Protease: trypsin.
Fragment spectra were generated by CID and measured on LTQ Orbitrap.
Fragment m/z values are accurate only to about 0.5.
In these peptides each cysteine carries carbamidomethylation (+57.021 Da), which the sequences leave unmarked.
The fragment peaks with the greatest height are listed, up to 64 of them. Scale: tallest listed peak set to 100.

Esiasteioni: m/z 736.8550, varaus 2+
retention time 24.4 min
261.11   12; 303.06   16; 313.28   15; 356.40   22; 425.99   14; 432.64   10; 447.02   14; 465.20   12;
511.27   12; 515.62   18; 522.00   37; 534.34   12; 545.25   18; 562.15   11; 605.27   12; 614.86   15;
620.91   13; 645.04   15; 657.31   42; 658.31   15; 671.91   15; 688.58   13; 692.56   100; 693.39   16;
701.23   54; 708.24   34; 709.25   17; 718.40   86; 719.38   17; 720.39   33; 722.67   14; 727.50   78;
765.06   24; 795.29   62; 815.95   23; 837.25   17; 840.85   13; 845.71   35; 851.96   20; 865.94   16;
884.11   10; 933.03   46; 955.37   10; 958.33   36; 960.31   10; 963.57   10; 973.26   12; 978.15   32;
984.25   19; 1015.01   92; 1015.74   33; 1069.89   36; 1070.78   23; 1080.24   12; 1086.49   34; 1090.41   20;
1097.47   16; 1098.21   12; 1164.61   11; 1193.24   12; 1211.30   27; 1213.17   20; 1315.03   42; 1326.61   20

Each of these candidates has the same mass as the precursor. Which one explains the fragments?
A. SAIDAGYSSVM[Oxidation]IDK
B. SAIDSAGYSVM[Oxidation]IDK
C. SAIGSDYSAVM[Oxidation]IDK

A

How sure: high
Explained peaks:
y4: 522.00
y6: 708.24
y6 isotope: 709.25
precursor-18^2: 727.50
b8: 765.06
y7: 795.29
y8: 958.33
b11-18: 1080.24
y10: 1086.49
b11: 1098.21
b12: 1211.30
b13: 1326.61